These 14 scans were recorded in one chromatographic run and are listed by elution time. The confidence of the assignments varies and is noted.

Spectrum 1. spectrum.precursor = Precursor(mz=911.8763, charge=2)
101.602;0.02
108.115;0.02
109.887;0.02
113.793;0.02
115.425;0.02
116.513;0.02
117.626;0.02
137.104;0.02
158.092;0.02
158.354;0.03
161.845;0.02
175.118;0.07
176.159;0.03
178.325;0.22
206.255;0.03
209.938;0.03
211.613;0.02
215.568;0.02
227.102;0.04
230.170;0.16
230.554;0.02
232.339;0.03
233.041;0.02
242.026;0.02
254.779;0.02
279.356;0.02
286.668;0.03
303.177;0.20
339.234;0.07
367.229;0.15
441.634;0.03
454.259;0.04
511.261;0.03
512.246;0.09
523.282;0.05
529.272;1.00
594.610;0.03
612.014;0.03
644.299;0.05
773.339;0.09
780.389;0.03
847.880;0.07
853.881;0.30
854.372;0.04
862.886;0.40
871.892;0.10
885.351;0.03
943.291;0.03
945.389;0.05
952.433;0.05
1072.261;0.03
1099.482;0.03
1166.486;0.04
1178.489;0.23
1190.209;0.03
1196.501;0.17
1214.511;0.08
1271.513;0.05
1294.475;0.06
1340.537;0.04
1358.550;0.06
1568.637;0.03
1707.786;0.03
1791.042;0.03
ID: (+229.16)-HSS(+79.97)QEGDEDPEQR
Estimated confidence: 99%
Next best: n/a
Interpreted peaks:
mz,ion
158.092,y1-NH3
175.118,y1
227.102,PE internal
230.170,whole tag
303.177,y2
339.234,a1
367.229,b1
454.259,b2
511.261,y4-H2O
512.246,y4-NH3
523.282,b3-H3PO4
529.272,y4
644.299,y5
773.339,y6
780.389,b5-H3PO4
862.886,p-H3PO4++
945.389,y8
952.433,b7-H3PO4
1196.501,b9-H3PO4
1271.513,y11-H3PO4
1294.475,b9
1358.550,y12-H3PO4

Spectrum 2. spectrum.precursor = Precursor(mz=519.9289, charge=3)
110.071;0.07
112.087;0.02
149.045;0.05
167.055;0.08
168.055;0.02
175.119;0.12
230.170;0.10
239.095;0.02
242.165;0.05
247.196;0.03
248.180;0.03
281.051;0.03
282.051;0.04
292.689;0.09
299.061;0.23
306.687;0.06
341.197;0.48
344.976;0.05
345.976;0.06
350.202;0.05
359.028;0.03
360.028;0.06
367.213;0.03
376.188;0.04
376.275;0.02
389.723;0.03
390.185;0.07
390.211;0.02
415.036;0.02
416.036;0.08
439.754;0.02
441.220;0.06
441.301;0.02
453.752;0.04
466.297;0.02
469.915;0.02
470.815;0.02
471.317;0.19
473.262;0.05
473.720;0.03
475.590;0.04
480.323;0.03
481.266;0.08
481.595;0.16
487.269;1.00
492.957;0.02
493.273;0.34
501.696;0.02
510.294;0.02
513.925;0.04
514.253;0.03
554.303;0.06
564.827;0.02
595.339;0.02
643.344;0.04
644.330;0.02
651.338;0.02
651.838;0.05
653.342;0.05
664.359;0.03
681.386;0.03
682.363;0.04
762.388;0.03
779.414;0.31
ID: (+229.16)-PRES(+79.97)PQLHER
Estimated confidence: 99%
Next best: n/a
Interpreted peaks:
mz,ion
110.071,Imm-H
112.087,Imm-R-NH3
175.119,y1
230.170,whole tag
242.165,b2++
306.687,b3++
341.197,b4-H3PO4++
389.723,b5-H3PO4++
390.185,b4++
390.211,y6++
441.220,y3
453.752,b6-H3PO4++
466.297,b2-NH3
487.269,p-H3PO4+++
510.294,b7-H3PO4++
513.925,p-H2O+++
514.253,p-NH3+++
554.303,y4
595.339,b3-NH3
643.344,b9-H3PO4++
681.386,b4-H3PO4
682.363,y5
762.388,y6-NH3
779.414,y6

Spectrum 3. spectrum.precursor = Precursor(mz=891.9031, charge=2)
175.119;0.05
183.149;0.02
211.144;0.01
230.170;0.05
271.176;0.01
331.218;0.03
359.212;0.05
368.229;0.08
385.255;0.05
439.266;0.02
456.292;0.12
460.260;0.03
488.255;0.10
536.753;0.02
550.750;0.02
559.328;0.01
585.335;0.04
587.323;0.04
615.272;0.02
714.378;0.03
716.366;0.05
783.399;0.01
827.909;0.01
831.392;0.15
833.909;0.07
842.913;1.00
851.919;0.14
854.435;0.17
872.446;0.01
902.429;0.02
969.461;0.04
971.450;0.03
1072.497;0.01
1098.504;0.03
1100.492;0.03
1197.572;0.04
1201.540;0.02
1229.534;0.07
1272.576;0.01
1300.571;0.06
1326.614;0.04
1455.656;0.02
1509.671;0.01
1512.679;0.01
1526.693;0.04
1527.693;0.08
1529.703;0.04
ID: (+229.16)-EEVEDAS(+79.97)EEAPLR
Estimated confidence: 99%
Next best: n/a
Interpreted peaks:
mz,ion
175.119,y1
183.149,PL-CO internal
211.144,PL internal
230.170,whole tag
271.176,y2-NH3
331.218,a1
359.212,b1
368.229,y3-NH3
385.255,y3
439.266,y4-NH3
456.292,y4
460.260,a2
488.255,b2
559.328,a3
585.335,y5
587.323,b3
714.378,y6
716.366,b4
783.399,y7-H3PO4
831.392,b5
842.913,p-H3PO4++
854.435,y8-H3PO4
902.429,b6
969.461,y9-H3PO4
971.450,b7-H3PO4
1098.504,y10-H3PO4
1100.492,b8-H3PO4
1197.572,y11-H3PO4
1229.534,b9-H3PO4
1300.571,b10-H3PO4
1326.614,y12-H3PO4

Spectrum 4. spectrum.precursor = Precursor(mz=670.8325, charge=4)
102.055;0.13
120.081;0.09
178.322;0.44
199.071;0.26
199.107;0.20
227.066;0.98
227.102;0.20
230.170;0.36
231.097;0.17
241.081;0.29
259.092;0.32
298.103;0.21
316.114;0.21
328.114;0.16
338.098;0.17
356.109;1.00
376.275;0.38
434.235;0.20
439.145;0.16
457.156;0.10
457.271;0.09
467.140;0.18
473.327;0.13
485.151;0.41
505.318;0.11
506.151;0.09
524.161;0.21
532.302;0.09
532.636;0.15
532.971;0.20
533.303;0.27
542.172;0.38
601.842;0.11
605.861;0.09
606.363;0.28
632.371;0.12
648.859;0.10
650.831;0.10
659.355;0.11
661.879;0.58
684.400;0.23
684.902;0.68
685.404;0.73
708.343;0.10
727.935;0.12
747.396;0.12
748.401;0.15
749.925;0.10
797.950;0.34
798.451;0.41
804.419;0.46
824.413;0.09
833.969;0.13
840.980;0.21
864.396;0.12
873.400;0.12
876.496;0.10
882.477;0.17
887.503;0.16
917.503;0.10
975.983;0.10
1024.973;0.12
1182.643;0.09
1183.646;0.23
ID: (+229.16)-LS(+79.97)SSK(+229.16)SGDN(+0.98)SSSSLGDVVTGTR
Estimated confidence: 90%
Next best: n/a
Interpreted peaks:
mz,ion
230.170,whole tag
434.235,y4
533.303,y5
601.842,b8-H3PO4++
632.371,y6
650.831,b8++
659.355,b9-H3PO4++
708.343,b9++
747.396,y7
804.419,y8
873.400,b13-H2O++
917.503,y9
975.983,b16-H3PO4++
1024.973,b16++

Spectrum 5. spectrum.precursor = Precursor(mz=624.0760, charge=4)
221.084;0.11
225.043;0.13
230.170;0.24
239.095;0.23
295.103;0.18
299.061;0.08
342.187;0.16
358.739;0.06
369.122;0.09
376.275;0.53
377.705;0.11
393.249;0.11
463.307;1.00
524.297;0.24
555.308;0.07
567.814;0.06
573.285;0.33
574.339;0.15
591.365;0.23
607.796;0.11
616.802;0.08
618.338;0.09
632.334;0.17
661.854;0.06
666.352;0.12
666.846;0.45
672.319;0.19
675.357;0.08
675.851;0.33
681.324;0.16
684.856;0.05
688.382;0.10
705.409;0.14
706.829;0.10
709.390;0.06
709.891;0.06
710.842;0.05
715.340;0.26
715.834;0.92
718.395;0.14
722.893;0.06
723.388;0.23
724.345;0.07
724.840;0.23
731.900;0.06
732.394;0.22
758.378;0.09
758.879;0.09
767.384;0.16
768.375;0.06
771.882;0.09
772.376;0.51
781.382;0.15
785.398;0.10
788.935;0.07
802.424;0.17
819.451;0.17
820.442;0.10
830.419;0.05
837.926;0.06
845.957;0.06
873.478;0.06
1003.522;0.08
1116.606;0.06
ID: (+229.16)-K(+229.16)ES(+79.97)FDSQ(+0.98)SLINNQSK(+229.16)
Estimated confidence: 90%
Next best: n/a
Interpreted peaks:
mz,ion
230.170,whole tag
358.739,b2++
376.275,y1
393.249,b3-H3PO4++
463.307,y2
524.297,b5-H3PO4++
567.814,b6-H3PO4++
573.285,b5++
574.339,y3-NH3
591.365,y3
607.796,b6-H2O++
616.802,b6++
632.334,b7-H3PO4++
666.352,y10-NH3++
672.319,b7-H2O++
675.851,b8-H3PO4++
681.324,b7++
688.382,y4-NH3
705.409,y4
715.834,b8-H2O++
724.840,b8++
772.376,b9-H2O++
781.382,b9++
788.935,b10-H3PO4++
802.424,y5-NH3
819.451,y5
837.926,b10++
845.957,b11-H3PO4++

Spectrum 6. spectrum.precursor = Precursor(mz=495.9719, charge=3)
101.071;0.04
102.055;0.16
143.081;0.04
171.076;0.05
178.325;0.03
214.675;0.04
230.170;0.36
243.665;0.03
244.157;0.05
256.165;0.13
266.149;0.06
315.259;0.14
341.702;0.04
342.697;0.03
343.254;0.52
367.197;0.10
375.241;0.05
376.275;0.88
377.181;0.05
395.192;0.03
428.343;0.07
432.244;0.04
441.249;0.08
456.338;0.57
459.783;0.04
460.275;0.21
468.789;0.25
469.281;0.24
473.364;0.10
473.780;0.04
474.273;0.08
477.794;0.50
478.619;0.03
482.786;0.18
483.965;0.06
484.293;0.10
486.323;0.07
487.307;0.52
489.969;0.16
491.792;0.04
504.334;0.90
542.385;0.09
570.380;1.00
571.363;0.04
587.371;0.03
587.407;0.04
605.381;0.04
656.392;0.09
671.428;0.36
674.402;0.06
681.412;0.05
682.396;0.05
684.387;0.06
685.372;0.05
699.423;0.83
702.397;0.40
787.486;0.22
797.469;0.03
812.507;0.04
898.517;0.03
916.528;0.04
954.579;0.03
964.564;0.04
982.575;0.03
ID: (+229.16)-LINELS(-18.01)TQK(+229.16)
Estimated confidence: 85%
Next best: n/a
Interpreted peaks:
mz,ion
101.071,Imm-Q
102.055,Imm-E
143.081,S(-18.01)T-CO internal
171.076,S(-18.01)T internal
230.170,whole tag
244.157,y2-NH3++
315.259,a1
343.254,b1
376.275,y1
428.343,a2
456.338,b2
486.323,y2-H2O
487.307,y2-NH3
489.969,p-H2O+++
504.334,y2
542.385,a3
570.380,b3
587.371,y3-H2O
605.381,y3
656.392,y4-H2O
671.428,a4
674.402,y4
681.412,b4-H2O
682.396,b4-NH3
699.423,b4
787.486,y5
812.507,b5
898.517,y6-H2O
916.528,y6
954.579,a7
964.564,b7-H2O
982.575,b7

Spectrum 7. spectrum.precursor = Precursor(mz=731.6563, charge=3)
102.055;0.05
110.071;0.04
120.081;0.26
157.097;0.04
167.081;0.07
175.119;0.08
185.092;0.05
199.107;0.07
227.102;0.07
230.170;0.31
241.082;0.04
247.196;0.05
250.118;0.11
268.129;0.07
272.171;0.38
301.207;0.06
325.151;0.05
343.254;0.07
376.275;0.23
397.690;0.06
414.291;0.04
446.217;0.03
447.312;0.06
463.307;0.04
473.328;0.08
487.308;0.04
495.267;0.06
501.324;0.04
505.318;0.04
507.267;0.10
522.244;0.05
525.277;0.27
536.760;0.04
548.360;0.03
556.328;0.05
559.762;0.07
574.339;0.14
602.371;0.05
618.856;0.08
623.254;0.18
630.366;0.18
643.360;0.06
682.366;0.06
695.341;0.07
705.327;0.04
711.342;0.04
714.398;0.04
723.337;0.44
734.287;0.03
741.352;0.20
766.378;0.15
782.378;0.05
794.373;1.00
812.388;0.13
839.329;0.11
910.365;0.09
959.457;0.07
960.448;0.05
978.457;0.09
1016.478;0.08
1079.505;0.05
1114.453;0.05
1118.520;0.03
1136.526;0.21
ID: (+229.16)-LSGSC(+45.99)APSTGFASQ(+0.98)PS(+79.97)SPR
Estimated confidence: 90%
Next best: n/a
Interpreted peaks:
mz,ion
120.081,Imm-F
157.097,PS-CO internal
167.081,PS-H2O internal
175.119,y1
185.092,PS internal
199.107,Q(+0.98)P-CO internal
227.102,Q(+0.98)P internal
230.170,whole tag
272.171,y2
343.254,b1
487.308,b3
525.277,y5-H3PO4
556.328,b4-H2O
574.339,b4
623.254,y5
695.341,a5
705.327,b5-H2O
723.337,b5
734.287,y6-H2O
741.352,y7-H3PO4
766.378,a6
794.373,b6
812.388,y8-H3PO4
839.329,y7
910.365,y8
959.457,y9-H3PO4
960.448,b8-H2O
978.457,b8
1016.478,y10-H3PO4
1079.505,b9
1114.453,y10
1118.520,b10-H2O
1136.526,b10

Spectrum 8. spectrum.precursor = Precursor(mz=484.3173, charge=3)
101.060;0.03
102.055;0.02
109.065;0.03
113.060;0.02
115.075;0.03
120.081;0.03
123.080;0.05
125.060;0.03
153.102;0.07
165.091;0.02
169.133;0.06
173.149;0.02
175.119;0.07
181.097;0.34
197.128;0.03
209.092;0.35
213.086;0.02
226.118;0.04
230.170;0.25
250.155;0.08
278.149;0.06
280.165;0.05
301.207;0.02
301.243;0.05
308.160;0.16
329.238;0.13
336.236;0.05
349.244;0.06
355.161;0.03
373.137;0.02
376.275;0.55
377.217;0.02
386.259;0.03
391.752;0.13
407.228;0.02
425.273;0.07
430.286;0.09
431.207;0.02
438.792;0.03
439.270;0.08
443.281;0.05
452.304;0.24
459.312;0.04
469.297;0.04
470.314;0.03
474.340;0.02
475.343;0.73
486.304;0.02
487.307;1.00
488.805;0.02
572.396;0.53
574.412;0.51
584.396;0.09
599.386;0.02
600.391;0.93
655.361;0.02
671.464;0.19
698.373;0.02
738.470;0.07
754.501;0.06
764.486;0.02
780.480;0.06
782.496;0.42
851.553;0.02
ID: (+229.16)-VTGIPT(-18.01)PVVK(+229.16)
Estimated confidence: 90%
Next best: n/a
Interpreted peaks:
mz,ion
153.102,PT(-18.01)-CO internal
169.133,PV-CO internal
181.097,PT(-18.01) internal
197.128,PV internal
230.170,whole tag
278.149,PT(-18.01)P internal
280.165,T(-18.01)PV internal
301.243,a1
329.238,b1
336.236,y4++
376.275,y1
377.217,PT(-18.01)PV internal
430.286,b2
459.312,a3
469.297,b3-H2O
475.343,y2
487.307,b3
572.396,a4
574.412,y3
600.391,b4
671.464,y4
754.501,y5
780.480,b6
851.553,y6

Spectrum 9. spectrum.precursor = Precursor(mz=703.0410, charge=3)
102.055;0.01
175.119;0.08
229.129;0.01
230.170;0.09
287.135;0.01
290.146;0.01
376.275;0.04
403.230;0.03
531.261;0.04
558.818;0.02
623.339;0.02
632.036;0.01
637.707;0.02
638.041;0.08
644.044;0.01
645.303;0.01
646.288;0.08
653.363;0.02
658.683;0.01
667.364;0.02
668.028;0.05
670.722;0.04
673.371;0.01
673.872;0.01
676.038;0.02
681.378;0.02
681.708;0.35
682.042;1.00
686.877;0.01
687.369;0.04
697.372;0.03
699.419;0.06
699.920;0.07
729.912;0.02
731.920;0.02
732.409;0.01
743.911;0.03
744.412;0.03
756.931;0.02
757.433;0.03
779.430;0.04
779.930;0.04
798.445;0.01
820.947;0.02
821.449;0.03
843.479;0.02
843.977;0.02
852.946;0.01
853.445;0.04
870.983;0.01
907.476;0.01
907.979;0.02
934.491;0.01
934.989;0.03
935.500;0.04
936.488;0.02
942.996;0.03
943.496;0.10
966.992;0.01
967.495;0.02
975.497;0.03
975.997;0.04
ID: (+229.16)-GQ(+0.98)DDLK(+229.16)EQLAM(+15.99)VER
Estimated confidence: 95%
Next best: n/a
Interpreted peaks:
mz,ion
102.055,Imm-E
175.119,y1
230.170,whole tag
287.135,y2-NH3
403.230,y3
531.261,b3
558.818,b6++
623.339,b7++
646.288,b4
681.708,p-CH4SO+++
687.369,b8++
697.372,p-NH3+++
743.911,b9++
744.412,b9++ isotope
779.430,b10++
779.930,y11-H2O++
798.445,y7-CH4SO
852.946,b11++

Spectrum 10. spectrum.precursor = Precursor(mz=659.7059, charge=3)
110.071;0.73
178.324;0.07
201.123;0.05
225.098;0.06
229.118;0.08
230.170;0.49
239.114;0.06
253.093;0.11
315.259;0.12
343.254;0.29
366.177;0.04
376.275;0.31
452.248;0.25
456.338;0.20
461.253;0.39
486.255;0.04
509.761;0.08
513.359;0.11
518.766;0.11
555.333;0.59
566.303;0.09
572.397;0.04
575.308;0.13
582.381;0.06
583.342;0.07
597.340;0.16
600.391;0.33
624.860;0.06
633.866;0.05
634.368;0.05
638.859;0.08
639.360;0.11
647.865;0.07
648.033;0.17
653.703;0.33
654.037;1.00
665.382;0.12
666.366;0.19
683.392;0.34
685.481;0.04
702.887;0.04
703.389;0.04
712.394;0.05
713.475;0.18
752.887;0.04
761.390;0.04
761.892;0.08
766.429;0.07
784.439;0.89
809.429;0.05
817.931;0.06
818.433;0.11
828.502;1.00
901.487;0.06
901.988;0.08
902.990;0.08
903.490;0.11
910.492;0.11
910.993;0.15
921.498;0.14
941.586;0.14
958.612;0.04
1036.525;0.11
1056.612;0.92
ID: no confident match

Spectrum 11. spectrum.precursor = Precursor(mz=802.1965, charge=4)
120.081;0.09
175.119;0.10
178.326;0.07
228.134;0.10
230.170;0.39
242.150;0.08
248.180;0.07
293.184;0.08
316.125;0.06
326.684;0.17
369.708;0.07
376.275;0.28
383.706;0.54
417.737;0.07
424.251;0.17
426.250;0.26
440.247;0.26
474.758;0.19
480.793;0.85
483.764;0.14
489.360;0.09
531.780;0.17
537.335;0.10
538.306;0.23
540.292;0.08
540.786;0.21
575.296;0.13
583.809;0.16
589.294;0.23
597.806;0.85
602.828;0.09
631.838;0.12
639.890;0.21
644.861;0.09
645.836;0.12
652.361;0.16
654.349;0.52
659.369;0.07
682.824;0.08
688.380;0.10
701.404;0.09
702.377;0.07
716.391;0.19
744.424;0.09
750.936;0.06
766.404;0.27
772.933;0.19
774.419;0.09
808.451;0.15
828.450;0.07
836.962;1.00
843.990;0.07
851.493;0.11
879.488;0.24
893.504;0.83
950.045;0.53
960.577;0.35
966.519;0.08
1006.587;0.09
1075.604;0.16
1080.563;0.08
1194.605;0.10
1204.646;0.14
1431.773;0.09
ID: (+229.16)-GHLDNISNNLLIGAINIEN(+0.98)GK(+229.16)ANSVR
Estimated confidence: 99%
Next best: n/a
Interpreted peaks:
mz,ion
175.119,y1
228.134,NI internal
230.170,whole tag
242.150,IGA internal
316.125,SNN internal
326.684,b4++
383.706,b5++
424.251,b2
440.247,b6++
474.758,b7-H2O++
480.793,y7++
483.764,b7++
531.780,b8-H2O++
537.335,b3
538.306,y8++
540.786,b8++
589.294,b9-NH3++
597.806,b9++
602.828,y9++
645.836,b10-NH3++
652.361,b4
654.349,b10++
659.369,y10++
702.377,b11-NH3++
716.391,y11++
766.404,b5
772.933,y12++
808.451,y13++
828.450,y14-NH3++
836.962,y14++
851.493,a6
879.488,b6
893.504,y15++
950.045,y16++
960.577,y7
966.519,b7
1006.587,y17++
1075.604,y8
1080.563,b8
1194.605,b9
1204.646,y9
1431.773,y11

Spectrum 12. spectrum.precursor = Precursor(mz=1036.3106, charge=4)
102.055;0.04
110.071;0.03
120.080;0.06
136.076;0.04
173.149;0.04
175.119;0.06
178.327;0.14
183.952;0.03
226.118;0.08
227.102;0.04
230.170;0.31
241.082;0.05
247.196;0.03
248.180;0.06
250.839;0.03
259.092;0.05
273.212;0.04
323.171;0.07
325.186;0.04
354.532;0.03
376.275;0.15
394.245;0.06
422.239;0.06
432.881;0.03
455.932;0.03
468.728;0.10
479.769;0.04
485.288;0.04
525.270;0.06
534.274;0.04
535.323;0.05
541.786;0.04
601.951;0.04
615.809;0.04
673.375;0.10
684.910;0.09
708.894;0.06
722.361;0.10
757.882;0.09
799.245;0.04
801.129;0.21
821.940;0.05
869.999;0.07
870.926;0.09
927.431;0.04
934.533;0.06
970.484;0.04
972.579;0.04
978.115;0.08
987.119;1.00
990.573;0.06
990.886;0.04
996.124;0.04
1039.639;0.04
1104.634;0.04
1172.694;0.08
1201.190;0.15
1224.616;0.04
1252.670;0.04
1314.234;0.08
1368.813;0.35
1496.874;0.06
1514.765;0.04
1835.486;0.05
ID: (+229.16)-NRS(+79.97)SVTLYVNAPEPPQVLQELQPVTVQSGK(+229.16)PAR at M+1
Estimated confidence: 30%
Next best: (+229.16)-NRSS(+79.97)VTLYVNAPEPPQVLQELQPVTVQSGK(+229.16)PAR at M+1 (prob. 30%); (+229.16)-NRSSVT(+79.97)LYVNAPEPPQVLQELQPVTVQSGK(+229.16)PAR at M+1 (prob. 25%)
The doubt is over which residue is modified.
Interpreted peaks (best match):
mz,ion
102.055,Imm-E
136.076,Imm-Y
175.119,y1
230.170,whole tag
323.171,PPQ internal
325.186,PQV internal
422.239,PPQV internal
468.728,b6-H2O++
485.288,b7-H3PO4++
525.270,b7-H2O++
534.274,b7++
535.323,PPQVL internal
615.809,b8++
673.375,b10-H3PO4++
684.910,y11++
708.894,b11-H3PO4++
722.361,b10++
757.882,b11++
801.129,y20+++
821.940,b13-H3PO4++
869.999,y14++
870.926,b13++
972.579,y7
990.573,y16++
1172.694,y9
1201.190,y20++
1314.234,y22++
1368.813,y11
1496.874,y12
1514.765,b11

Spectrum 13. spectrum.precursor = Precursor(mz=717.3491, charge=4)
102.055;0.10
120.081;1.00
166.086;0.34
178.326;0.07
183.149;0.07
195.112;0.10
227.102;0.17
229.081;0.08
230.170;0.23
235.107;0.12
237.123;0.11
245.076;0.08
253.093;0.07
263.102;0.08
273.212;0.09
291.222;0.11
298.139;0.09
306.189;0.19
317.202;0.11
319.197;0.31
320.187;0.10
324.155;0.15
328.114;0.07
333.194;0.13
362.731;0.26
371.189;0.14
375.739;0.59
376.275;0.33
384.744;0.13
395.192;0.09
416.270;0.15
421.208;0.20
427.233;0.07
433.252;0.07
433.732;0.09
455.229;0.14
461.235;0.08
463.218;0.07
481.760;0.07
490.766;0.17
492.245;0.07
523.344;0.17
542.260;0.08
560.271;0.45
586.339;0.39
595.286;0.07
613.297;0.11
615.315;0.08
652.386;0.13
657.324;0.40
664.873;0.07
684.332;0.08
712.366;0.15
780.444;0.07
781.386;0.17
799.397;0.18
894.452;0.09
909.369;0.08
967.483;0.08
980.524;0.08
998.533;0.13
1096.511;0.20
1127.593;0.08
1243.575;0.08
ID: (+229.16)-SVTS(+79.97)PISDFPAPPPYSAVSPPPEAF
Estimated confidence: 80%
Next best: (+229.16)-SVT(+79.97)SPISDFPAPPPYSAVSPPPEAF (prob. 5%)
The doubt is over which residue is modified.
Interpreted peaks (best match):
mz,ion
102.055,Imm-E
120.081,Imm-F
166.086,y1
230.170,whole tag
237.123,y2
298.139,PEA internal
317.202,b1
324.155,PPE internal
395.192,PPEA internal
416.270,b2
421.208,YSAV internal
455.229,PPPY internal
463.218,y4
492.245,PPPEA internal
542.260,y5-H2O
560.271,y5
586.339,b4-H3PO4
613.297,PPPYSA internal
615.315,PPYSAV internal
657.324,y6
894.452,b6
998.533,b8-H3PO4
1096.511,b8
1243.575,b9

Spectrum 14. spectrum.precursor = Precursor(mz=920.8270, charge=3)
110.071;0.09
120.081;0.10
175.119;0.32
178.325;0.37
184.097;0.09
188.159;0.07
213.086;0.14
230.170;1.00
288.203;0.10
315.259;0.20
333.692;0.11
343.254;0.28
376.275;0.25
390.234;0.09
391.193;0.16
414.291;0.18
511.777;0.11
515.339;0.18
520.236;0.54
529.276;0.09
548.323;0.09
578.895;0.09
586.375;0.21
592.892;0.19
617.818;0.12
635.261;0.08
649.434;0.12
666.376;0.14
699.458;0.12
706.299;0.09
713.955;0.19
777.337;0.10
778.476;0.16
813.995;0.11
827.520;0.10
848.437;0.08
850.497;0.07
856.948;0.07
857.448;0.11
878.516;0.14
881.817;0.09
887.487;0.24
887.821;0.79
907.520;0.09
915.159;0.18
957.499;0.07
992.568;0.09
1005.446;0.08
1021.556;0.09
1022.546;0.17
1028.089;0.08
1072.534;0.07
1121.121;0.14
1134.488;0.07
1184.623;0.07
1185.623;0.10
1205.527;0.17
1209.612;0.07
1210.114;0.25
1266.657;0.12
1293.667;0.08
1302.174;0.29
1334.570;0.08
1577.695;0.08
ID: (+229.16)-LATALQK(+229.16)LEEAEK(+100.02)AADESER
Estimated confidence: 90%
Next best: n/a
Interpreted peaks:
mz,ion
175.119,y1
230.170,whole tag
315.259,a1
343.254,b1
391.193,y3
414.291,b2
515.339,b3
520.236,y4
586.375,b4
592.892,b7++
635.261,y5
649.434,b8++
699.458,b5
706.299,y6
713.955,b9++
777.337,y7
778.476,b10++
813.995,b11++
827.520,b6
878.516,b12++
915.159,p-NH3+++
992.568,b13++
1005.446,y8
1028.089,b14++
1121.121,b16++
1134.488,y9
1205.527,y10
1209.612,y19++
1334.570,y11

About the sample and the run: This sample is of Mus musculus origin. The study asks how the natural compound Corylin delays aging in mice, using proteome, phosphoproteome and lysine acetylome profiling of quadriceps, kidney and liver from male and female mice. Young, aged, and aged Corylin-treated mice are compared, with samples multiplexed by TMT 10-plex labeling alongside a pooled reference channel. These runs are the phosphoproteome part. The peptides result from digestion with trypsin. Acquisition was done on Orbitrap Fusion Lumos.